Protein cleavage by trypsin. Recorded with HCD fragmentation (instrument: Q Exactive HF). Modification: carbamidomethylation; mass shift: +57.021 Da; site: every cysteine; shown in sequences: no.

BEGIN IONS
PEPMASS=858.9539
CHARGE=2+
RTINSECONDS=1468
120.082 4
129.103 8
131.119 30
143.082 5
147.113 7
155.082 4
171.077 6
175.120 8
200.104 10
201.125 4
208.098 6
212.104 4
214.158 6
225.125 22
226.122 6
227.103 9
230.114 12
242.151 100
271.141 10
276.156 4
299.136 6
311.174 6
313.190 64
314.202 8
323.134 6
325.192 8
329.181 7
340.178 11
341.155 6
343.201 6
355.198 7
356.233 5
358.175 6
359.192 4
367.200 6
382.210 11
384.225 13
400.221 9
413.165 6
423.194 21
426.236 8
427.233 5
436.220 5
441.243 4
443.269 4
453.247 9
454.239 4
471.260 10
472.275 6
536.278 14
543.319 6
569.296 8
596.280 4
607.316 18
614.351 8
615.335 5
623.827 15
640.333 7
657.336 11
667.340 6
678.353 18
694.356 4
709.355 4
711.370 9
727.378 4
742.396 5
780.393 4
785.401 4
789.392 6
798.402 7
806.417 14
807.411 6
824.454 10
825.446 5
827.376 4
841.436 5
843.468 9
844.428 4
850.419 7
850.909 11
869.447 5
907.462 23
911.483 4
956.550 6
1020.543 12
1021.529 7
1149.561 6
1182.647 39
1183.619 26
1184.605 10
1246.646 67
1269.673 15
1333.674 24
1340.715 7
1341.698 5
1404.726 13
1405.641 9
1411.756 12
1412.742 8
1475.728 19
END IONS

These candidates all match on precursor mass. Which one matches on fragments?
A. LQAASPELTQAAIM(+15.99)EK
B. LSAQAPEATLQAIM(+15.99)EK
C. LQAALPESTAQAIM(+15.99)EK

A, that is, LQAASPELTQAAIM(+15.99)EK. A count of matched b and y ions gives 21 for A, 13 for B and 16 for C.

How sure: 99%
Marked peaks: b2 (242.15), y11 (1246.65), b3 (313.19), y11-CH4SO (1182.65), y12 (1333.67), y8 (907.46), b2-NH3 (225.13), y3 (423.19), y14 (1475.73), y5 (607.32), y6 (678.35), y12-CH4SO (1269.67), y11²⁺ (623.83), y4 (536.28), y7 (806.42), b4 (384.23), y13 (1404.73), int. TQ (230.11), y9 (1020.54), y14-CH4SO (1411.76), int. QA (200.10), int. QAA (271.14), b5 (471.26), y8-CH4SO (843.47), int. PE (227.10), b5-H2O (453.25), int. PELTQ (569.30), y6-CH4SO (614.35), y1-H2O (129.10), int. LTQ-H2O (325.19), y13-CH4SO (1340.72), y1 (147.11), int. PELTQA (640.33), b10-H2O (1021.53), y7-NH3 (789.39), b4-NH3 (367.20), y9-CH4SO (956.55), int. QAAS (358.18), y12²⁺ (667.34), a2 (214.16), int. LTQ (343.20), y5-CH4SO (543.32), int. AA (143.08), a4 (356.23), y13-NH3²⁺ (694.36), y3-CH4SO (359.19), b9 (911.48), int. TQ-H2O (212.10), y2 (276.16), y8²⁺ (454.24)